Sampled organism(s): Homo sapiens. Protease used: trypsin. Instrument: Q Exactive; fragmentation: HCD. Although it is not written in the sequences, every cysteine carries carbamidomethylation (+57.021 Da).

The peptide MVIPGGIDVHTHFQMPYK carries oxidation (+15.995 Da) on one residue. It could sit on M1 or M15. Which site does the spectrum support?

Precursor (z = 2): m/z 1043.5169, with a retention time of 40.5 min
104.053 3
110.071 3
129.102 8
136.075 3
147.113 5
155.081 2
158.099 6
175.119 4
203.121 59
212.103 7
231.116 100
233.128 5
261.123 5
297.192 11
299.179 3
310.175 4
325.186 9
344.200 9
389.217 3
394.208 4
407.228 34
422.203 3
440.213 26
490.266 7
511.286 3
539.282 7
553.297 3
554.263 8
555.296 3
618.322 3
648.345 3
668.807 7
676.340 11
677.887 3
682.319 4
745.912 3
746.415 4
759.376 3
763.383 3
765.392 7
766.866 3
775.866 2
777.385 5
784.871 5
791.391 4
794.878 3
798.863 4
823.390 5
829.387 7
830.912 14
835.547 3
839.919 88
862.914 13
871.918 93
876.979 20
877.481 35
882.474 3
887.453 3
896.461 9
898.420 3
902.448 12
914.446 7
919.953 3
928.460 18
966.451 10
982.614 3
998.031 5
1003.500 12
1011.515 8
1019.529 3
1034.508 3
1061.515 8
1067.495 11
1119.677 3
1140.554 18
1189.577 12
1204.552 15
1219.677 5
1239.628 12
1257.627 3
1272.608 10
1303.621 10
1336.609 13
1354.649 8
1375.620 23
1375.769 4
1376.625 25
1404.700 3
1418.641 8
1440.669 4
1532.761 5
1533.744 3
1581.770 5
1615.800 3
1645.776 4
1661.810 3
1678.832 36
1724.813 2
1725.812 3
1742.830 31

With the modification on M15 there is a fit to b_2+ at 231.116, y_15++ at 871.918 and y_15+ at 1742.830; with it on M1 there is not. M15 carries the modification: MVIPGGIDVHTHFQM(ox)PYK.

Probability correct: 0.99
Interpreted peaks: [(104.053, "Imm-M"), (110.071, "Imm-H"), (129.102, "y_1-H2O+"), (136.075, "Imm-Y"), (147.113, "y_1+"), (155.081, "internal-PG"), (203.121, "a_2+"), (212.103, "internal-PGG"), (231.116, "b_2+"), (233.128, "internal-PY-CO"), (261.123, "internal-PY"), (310.175, "y_2+"), (325.186, "internal-IPGG"), (344.200, "b_3+"), (389.217, "y_3-H2O+"), (407.228, "y_3+"), (440.213, "internal-PGGID"), (490.266, "y_4-CH4SO+"), (539.282, "internal-PGGIDV"), (554.263, "y_4+"), (555.296, "b_6+"), (618.322, "y_5-CH4SO+"), (682.319, "y_5+"), (765.392, "b_8-H2O+"), (791.391, "y_14-CH4SO++"), (794.878, "y_13++"), (823.390, "y_14++"), (829.387, "y_6+"), (839.919, "y_15-CH4SO++"), (862.914, "y_15-H2O++"), (871.918, "y_15++"), (882.474, "b_9+"), (896.461, "y_16-CH4SO++"), (902.448, "y_7-CH4SO+"), (919.953, "y_16-NH3++"), (928.460, "y_16++"), (966.451, "y_7+"), (1003.500, "y_8-CH4SO+"), (1011.515, "p-CH4SO++"), (1019.529, "b_10+"), (1034.508, "p-H2O++"), (1067.495, "y_8+"), (1140.554, "y_9-CH4SO+"), (1204.552, "y_9+"), (1239.628, "b_12-H2O+"), (1257.627, "b_12+"), (1303.621, "y_10+"), (1354.649, "y_11-CH4SO+"), (1404.700, "b_13+"), (1418.641, "y_11+"), (1532.761, "b_14+"), (1581.770, "y_14-CH4SO+"), (1615.800, "b_15-CH4SO+"), (1645.776, "y_14+"), (1678.832, "y_15-CH4SO+"), (1724.813, "y_15-H2O+"), (1725.812, "y_15-NH3+"), (1742.830, "y_15+")]